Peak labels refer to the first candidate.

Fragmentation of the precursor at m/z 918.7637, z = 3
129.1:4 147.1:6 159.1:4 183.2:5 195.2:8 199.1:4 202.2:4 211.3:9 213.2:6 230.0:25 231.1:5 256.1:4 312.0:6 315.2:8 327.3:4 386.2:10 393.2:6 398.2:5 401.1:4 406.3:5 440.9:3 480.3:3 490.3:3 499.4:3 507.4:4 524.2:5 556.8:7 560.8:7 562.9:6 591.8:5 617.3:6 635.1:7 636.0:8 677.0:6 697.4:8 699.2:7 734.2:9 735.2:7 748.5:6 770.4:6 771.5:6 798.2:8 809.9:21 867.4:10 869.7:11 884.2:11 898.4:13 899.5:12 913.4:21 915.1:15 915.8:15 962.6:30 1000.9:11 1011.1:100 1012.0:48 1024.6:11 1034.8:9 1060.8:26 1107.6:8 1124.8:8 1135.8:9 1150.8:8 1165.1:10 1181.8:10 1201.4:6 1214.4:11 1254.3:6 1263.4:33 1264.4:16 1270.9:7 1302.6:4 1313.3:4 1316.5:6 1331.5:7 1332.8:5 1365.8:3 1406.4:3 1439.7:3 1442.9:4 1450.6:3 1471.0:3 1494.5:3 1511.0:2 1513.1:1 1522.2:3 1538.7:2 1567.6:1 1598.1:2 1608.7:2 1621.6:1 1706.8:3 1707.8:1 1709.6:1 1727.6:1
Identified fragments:
ion	m/z
y1-H2O	129.1
y1	147.1
a2	202.2
b2	230.0
y3	315.2
y4	386.2
b3	393.2
y5	499.4
b5	635.1
y7	697.4
b6	734.2
b13++	798.2
y22-H3PO4+++	809.9
y17++	962.6
y18++	1011.1
y19++	1060.8
y20++	1124.8
b20-H3PO4++	1135.8
y21++	1181.8
y22-H3PO4++	1214.4
y22++	1263.4
y12	1316.5
y15	1707.8
Peptide: TQYNQVPSEDFERAPQS(+79.97)PTLAPAK
Estimated confidence: 0.95
Modified residues: phosphorylation on S17; Elemental formula: C117H181N32O43P; Monoisotopic mass: 2753.2698 Da; Explained intensity: 43%; Protein match: Coxsackievirus and adenovirus receptor homolog (Cxadr, P97792); Position in protein: 316-339; Protein's organism: Mus musculus; Observed mass: 2753.269 Da; Order not shown by the fragments: T1-Q2, S8-E9, D10-E12, A14-S17, P18-T19, P22-A23

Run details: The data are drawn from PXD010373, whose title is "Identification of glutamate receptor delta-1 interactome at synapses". Sample origin: Mus musculus. Sample details: strain: Swiss; material: brain synaptic membrane fraction; time: postnatal day 15; extract: immunoprecipitation, on-bead tryptic digest. Enzyme: trypsin. The peptide ions were fragmented by HCD; the mass spectrometer was Orbitrap Fusion Lumos. Fragment tolerance: 0.5 m/z.